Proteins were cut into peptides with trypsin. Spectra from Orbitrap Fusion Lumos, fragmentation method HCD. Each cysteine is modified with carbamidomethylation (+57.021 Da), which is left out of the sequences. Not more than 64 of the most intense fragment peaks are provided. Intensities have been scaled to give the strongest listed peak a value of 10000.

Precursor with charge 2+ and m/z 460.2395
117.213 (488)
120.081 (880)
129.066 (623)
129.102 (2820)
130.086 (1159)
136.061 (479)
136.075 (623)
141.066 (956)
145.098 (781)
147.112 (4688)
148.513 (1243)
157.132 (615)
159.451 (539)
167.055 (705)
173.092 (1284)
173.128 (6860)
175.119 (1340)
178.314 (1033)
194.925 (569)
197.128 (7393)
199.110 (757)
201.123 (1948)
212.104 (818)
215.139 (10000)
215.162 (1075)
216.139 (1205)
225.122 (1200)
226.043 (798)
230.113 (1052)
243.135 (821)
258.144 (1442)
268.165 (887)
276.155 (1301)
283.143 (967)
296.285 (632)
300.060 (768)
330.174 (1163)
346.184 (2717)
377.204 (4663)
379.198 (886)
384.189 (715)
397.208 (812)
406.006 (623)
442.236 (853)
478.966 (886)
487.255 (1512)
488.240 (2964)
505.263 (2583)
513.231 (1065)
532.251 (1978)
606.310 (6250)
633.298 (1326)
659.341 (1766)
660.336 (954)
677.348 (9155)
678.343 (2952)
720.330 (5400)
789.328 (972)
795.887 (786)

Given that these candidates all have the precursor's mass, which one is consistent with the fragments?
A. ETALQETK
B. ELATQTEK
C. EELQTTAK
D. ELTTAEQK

Select B (ELATQTEK). Number of matched b and y ions: 3 for A, 7 for B, 1 for C and 3 for D.

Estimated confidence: 99%
Peaks accounted for: 215.139 = a2, 677.348 = y6, 606.310 = y5, 147.112 = y1, 377.204 = y3, 488.240 = y4-NH3, 129.102 = y1-H2O, 505.263 = y4, 659.341 = y6-H2O, 487.255 = y4-H2O, 258.144 = y2-H2O, 276.155 = y2, 173.092 = int. AT, 225.122 = b2-H2O, 330.174 = y6-H2O(2+), 130.086 = y1-NH3, 230.113 = int. TQ, 243.135 = b2, 212.104 = int. TQ-H2O, 397.208 = b4-H2O, 145.098 = int. AT-CO